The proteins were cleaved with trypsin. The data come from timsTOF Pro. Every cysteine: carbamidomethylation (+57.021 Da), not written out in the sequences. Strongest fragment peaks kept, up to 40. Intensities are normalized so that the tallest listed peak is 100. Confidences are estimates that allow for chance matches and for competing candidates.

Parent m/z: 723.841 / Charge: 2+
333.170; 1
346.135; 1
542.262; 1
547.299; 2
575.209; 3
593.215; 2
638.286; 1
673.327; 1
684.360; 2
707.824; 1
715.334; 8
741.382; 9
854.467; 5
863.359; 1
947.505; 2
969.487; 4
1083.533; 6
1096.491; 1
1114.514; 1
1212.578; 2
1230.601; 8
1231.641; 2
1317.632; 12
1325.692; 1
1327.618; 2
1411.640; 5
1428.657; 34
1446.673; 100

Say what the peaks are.
333.170 = y_3 +GEK, 547.299 = y_5 +TI, 684.360 = y_6 +H, 741.382 = y_7 +G, 854.467 = y_8 +L, 969.487 = y_9 +D, 1083.533 = y_10 +N, 1230.601 = y_11 +F, 1317.632 = y_12 +S, 593.215 = b_5, 1114.514 = b_10, 346.135 = b_3-H2O, 575.209 = b_5-H2O, 1096.491 = b_10-H2O, 715.334 = precursor-NH3^2, 1446.673 = precursor

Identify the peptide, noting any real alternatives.
ESFNDLGHTIGEK (high)